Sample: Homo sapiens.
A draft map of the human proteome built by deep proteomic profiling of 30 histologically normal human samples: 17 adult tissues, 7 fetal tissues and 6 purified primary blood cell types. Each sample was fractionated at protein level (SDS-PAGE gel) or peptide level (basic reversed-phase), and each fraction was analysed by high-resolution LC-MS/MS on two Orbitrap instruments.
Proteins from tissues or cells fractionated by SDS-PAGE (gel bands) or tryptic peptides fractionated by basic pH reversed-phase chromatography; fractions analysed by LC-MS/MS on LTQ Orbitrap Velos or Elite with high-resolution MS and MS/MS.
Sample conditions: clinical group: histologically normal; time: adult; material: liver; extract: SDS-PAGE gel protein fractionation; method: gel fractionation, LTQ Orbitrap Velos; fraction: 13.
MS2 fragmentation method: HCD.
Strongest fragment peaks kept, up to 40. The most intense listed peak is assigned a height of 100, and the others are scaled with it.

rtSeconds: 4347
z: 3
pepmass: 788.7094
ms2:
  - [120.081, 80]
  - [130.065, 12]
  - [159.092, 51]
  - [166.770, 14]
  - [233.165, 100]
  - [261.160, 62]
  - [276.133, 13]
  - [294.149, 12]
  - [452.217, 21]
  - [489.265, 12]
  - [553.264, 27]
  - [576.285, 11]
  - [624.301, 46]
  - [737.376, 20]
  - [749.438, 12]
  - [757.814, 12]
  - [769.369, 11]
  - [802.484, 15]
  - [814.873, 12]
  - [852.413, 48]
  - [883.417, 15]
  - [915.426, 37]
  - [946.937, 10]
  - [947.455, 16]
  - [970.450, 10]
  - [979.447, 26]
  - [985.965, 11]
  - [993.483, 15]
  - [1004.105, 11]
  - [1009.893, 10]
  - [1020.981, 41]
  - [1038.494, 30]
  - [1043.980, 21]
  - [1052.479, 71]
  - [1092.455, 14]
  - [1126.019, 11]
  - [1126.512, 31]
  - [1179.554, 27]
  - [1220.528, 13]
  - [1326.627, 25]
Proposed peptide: LFFQGDREWFWDLATGTM(+15.99)K (99%)
Modifications: oxidation on M18; Theoretical neutral mass: 2363.1045 Da; Error: +0.8 ppm; Share of listed intensity explained: 66%; Measured neutral mass: 2363.106 Da
Peak identities: 120.081 -> imm. F | 159.092 -> imm. W | 233.165 -> a2 | 261.160 -> b2 | 276.133 -> internal FQ | 294.149 -> y2 | 452.217 -> y4 | 489.265 -> y5-64 | 553.264 -> y5 | 576.285 -> b5-17 | 624.301 -> y6 | 852.413 -> y8 | 993.483 -> b8 | 1038.494 -> y9 | 1043.980 -> y17-17^2 | 1052.479 -> y17^2 | 1126.019 -> y18^2 | 1179.554 -> b9 | 1326.627 -> b10